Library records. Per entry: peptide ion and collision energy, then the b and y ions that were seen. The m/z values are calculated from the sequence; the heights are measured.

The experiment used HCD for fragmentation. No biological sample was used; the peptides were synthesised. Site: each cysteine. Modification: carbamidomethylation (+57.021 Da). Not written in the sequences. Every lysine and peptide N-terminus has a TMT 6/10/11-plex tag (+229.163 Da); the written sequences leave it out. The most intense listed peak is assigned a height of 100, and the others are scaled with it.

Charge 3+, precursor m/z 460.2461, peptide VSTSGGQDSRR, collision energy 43
166.114 2 y2++
175.119 100 y1
209.630 26 y3++
329.239 26 b1
331.220 3 y2
359.683 1 y6++
416.271 23 b2
418.252 5 y3
517.318 11 b3
525.750 5 y10++
533.279 3 y4
604.350 5 b4
661.372 5 b5
718.393 4 b6
961.479 2 b8

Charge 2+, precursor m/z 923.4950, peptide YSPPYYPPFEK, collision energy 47
376.276 50 y1
393.234 100 b1
423.750 5 y5++
480.266 66 b2
505.318 25 y2
577.318 6 b3
652.387 14 y3
674.371 2 b4
749.440 34 y4
837.434 5 b5
846.492 24 y5
1000.498 1 b6
1009.556 1 y6

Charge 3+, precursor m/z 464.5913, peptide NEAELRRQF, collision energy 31
166.086 6 y1
344.213 15 b1
360.219 100 y5++
450.246 8 y3
460.259 31 y7++
471.764 4 b6++
473.256 59 b2
524.780 3 y8++
544.293 44 b3
549.815 10 b7++
673.335 74 b4
786.419 2 b5

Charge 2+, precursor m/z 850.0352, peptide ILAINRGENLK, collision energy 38
343.254 79 b1
376.276 100 y1
456.338 54 b2
489.360 16 y2
527.375 54 b3
603.403 21 y3
605.859 8 b9++
640.460 24 b4
789.467 36 y5
910.604 13 b6
1059.611 8 y7
1096.668 19 b8
1172.695 14 y8
1210.711 9 b9
1243.732 17 y9
1356.816 21 y10

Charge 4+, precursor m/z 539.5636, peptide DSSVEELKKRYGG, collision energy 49
133.061 4 y2
296.124 4 y3
345.197 79 b1
405.245 8 y5++
427.280 4 y7+++
432.229 66 b2
452.225 15 y4
519.261 100 b3
604.352 3 y12+++
618.330 31 b4
640.416 2 y7++
704.937 4 y8++
747.372 23 b5
769.459 4 y9++
876.415 18 b6
989.499 4 b7

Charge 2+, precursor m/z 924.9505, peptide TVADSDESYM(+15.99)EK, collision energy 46
331.218 100 b1
376.276 42 y1
430.286 61 b2
501.323 28 b3
505.318 21 y2
616.350 69 b4
703.382 8 b5
818.409 54 b6
947.452 21 b7
1034.484 13 b8
1197.547 2 b9